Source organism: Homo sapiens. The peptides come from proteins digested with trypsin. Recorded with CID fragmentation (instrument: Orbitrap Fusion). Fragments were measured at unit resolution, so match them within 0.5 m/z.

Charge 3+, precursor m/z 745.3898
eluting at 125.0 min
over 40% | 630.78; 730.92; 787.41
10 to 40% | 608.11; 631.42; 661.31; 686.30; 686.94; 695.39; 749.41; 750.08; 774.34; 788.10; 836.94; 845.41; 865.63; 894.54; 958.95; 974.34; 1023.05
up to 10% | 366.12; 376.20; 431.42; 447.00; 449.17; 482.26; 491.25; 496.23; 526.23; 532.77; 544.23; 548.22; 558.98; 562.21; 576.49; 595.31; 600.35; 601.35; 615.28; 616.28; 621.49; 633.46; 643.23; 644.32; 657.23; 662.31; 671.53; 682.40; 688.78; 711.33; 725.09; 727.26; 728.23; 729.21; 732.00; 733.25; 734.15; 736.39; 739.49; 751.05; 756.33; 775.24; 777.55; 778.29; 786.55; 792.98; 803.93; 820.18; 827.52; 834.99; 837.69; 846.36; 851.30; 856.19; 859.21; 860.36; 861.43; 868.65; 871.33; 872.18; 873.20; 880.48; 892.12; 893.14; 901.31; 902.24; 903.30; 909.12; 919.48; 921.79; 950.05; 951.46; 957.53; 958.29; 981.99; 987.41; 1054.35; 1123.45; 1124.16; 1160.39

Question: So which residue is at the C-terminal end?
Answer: The residue is lysine (K).

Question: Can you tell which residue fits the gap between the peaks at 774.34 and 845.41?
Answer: The two peaks differ by 71.07; this matches alanine (A), residue mass 71.04.

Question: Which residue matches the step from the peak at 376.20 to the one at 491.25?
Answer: Gap of 115.05 observed, consistent with residue mass 115.03 for aspartate (D).

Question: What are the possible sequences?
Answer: LGFEDVIAEPVTTHSFDK(+229.16)
Estimated confidence: 99%

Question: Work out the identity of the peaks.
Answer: 376.20 is y1 | 491.25 is y2 | 630.78 is y9^2 | 695.39 is y10^2 | 730.92 is y11^2 | 787.41 is y12^2 | 836.94 is y13^2 | 894.54 is y14^2 | 958.95 is y15^2 | 688.78 is y16^3 | 562.21 is b5 | 661.31 is b6 | 774.34 is b7 | 845.41 is b8 | 974.34 is b9 | 686.94 is b13^2 | 544.23 is b5-H2O | 643.23 is b6-H2O | 756.33 is b7-H2O | 662.31 is b6 13C | 775.24 is b7 13C | 846.36 is b8 13C

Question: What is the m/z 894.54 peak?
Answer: The ion y14^2 gives the peak at m/z 894.54; it corresponds to the last 14 residues (DVIAEPVTTHSFDK), charge 2+.

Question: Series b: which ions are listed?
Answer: b5, b6, b7, b8, b9 and b13.